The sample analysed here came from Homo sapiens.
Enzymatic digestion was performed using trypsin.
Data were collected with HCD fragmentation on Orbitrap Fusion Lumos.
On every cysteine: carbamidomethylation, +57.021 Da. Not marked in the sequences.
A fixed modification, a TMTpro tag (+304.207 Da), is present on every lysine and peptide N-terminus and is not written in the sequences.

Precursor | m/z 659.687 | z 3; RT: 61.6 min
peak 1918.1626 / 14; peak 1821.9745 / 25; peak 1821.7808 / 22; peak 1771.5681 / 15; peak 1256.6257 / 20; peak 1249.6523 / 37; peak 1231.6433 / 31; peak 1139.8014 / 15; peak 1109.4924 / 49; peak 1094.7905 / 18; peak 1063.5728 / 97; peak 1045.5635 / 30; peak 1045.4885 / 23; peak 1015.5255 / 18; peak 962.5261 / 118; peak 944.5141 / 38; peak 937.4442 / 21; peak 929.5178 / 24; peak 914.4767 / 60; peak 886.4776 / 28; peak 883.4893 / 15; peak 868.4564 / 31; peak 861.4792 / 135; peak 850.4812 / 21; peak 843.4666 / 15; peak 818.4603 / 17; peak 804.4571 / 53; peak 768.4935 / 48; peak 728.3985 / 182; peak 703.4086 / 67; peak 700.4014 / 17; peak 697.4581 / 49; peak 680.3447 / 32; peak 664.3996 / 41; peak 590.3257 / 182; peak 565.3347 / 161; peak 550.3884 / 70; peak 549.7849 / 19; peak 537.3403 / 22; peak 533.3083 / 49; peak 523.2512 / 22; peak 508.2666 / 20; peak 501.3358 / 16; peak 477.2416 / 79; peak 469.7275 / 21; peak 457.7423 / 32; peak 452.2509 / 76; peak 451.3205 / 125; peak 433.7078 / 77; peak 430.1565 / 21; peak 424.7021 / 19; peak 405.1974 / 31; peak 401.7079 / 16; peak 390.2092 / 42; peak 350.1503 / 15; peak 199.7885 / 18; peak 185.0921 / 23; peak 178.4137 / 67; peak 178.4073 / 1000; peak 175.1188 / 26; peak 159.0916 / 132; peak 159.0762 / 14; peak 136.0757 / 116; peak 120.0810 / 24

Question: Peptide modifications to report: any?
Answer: Yes, it carries oxidation on M1.

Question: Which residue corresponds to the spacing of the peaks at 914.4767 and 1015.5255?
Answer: Gap of 101.0488 observed, consistent with residue mass 101.0477 for threonine (T).

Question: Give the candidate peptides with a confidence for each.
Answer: M[Oxidation]LYWTTGTIISSQR
Confidence: very strong

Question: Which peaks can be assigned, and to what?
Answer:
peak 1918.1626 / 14 ?; peak 1821.9745 / 25 ?; peak 1821.7808 / 22 ?; peak 1771.5681 / 15 ?; peak 1256.6257 / 20 b8-H2O+; peak 1249.6523 / 37 y11+; peak 1231.6433 / 31 y11-H2O+; peak 1139.8014 / 15 ?; peak 1109.4924 / 49 ?; peak 1094.7905 / 18 ?; peak 1063.5728 / 97 y10+; peak 1045.5635 / 30 y10-H2O+; peak 1045.4885 / 23 ?; peak 1015.5255 / 18 b5+; peak 962.5261 / 118 y9+; peak 944.5141 / 38 y9-H2O+; peak 937.4442 / 21 ?; peak 929.5178 / 24 ?; peak 914.4767 / 60 b4+; peak 886.4776 / 28 a4+; peak 883.4893 / 15 ?; peak 868.4564 / 31 ?; peak 861.4792 / 135 y8+; peak 850.4812 / 21 b4-CH4SO+; peak 843.4666 / 15 y8-H2O+; peak 818.4603 / 17 ?; peak 804.4571 / 53 y7+; peak 768.4935 / 48 ?; peak 728.3985 / 182 b3+; peak 703.4086 / 67 y6+; peak 700.4014 / 17 a3+; peak 697.4581 / 49 ?; peak 680.3447 / 32 ?; peak 664.3996 / 41 b3-CH4SO+; peak 590.3257 / 182 y5+; peak 565.3347 / 161 b2+; peak 550.3884 / 70 ?; peak 549.7849 / 19 ?; peak 537.3403 / 22 a2+; peak 533.3083 / 49 ?; peak 523.2512 / 22 ?; peak 508.2666 / 20 ?; peak 501.3358 / 16 b2-CH4SO+; peak 477.2416 / 79 y4+; peak 469.7275 / 21 ?; peak 457.7423 / 32 ?; peak 452.2509 / 76 b1+; peak 451.3205 / 125 ?; peak 433.7078 / 77 ?; peak 430.1565 / 21 ?; peak 424.7021 / 19 ?; peak 405.1974 / 31 ?; peak 401.7079 / 16 ?; peak 390.2092 / 42 y3+; peak 350.1503 / 15 internal YW; peak 199.7885 / 18 ?; peak 185.0921 / 23 ?; peak 178.4137 / 67 ?; peak 178.4073 / 1000 ?; peak 175.1188 / 26 y1+; peak 159.0916 / 132 imm(W); peak 159.0762 / 14 internal TG; peak 136.0757 / 116 imm(Y); peak 120.0810 / 24 ?